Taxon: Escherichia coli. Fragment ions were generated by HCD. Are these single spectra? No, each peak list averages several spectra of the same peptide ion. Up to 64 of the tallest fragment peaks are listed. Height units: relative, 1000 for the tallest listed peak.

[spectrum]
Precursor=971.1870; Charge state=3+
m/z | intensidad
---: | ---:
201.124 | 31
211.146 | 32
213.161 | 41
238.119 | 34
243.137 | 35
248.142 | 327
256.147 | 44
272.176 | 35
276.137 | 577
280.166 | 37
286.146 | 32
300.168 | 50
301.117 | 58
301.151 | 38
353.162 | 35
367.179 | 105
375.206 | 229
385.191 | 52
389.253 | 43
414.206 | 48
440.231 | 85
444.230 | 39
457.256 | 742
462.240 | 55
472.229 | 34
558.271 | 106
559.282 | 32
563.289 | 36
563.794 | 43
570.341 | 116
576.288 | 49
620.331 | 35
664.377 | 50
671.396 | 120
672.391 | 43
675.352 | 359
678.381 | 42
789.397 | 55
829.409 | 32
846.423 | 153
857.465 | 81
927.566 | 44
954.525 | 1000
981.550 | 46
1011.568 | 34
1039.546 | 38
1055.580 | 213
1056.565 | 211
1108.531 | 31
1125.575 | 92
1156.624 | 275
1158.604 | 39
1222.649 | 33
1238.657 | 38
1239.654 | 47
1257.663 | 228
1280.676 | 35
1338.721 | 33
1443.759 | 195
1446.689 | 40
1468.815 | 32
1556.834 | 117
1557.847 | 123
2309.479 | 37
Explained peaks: 201.124: IS internal, 211.146: PI internal, 213.161: LV internal, 248.142: a2, 272.176: IW-28 internal, 276.137: b2, 300.168: IW internal, 301.151: VSN internal, 367.179: TPW-18 internal, 375.206: b3, 385.191: TPW internal, 440.231: y4-17, 444.230: b4-18, 457.256: y4, 462.240: b4, 558.271: b5-18, 559.282: b5-18 isotope, 570.341: y5, 576.288: b5, 620.331: y11-18^2, 671.396: y6, 672.391: y6 isotope, 675.352: b6, 789.397: b7, 846.423: b8, 857.465: y7, 954.525: y8, 1055.580: y9, 1056.565: b10, 1125.575: b11-18, 1156.624: y10, 1238.657: b12-18, 1239.654: b12-17, 1257.663: y11, 1338.721: b13-17, 1443.759: y12, 1468.815: b14, 1556.834: y13, 1557.847: y13 isotope
Call: [Carbamidomethyl]-FAVSNVNGPISLVIWTTTPWTLPANR
Confidence in the match: 99%
Protein: Isoleucine--tRNA ligase (ileS, P00956)